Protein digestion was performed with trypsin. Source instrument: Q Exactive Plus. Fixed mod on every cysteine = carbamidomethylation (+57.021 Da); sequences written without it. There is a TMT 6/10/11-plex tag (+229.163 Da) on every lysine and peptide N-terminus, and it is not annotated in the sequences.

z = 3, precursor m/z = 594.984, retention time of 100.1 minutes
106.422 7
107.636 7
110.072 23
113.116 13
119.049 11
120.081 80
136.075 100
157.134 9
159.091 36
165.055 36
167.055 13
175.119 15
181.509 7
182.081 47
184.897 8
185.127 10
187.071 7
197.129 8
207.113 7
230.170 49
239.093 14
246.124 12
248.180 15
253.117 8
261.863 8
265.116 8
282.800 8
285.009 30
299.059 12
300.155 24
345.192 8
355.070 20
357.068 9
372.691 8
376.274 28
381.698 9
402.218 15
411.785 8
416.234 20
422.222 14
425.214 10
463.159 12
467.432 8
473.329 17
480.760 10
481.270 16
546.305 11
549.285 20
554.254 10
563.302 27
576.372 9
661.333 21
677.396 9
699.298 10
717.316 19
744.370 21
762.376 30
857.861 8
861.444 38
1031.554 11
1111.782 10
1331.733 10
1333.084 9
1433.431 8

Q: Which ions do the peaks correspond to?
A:
  182.08 y(1)+ +Y
  253.12 y(2)+ +A
  546.31 b(3)+ +STQ
  661.33 b(4)+ +D
  762.38 b(5)+ +T
  861.44 b(6)+ +V
  1031.55 b(8)+ +VA
  744.37 b(5)-H2O+
  300.16 int ALD
  136.08 Y immonium
  230.17 intact tag

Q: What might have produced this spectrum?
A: STQDTVVALDALSAY
Confidence: 99%

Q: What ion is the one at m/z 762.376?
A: m/z 762.376 is assigned as b(5)+, that is, the first 5 residues (STQDT), charge 1+.

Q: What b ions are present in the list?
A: b3, b4, b5, b6 and b8.

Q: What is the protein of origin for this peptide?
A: Complement C4 (C4, P01030), residues 1298 to 1312; it is shared, with other genes numbering 1.

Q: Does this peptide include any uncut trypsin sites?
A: No site was missed.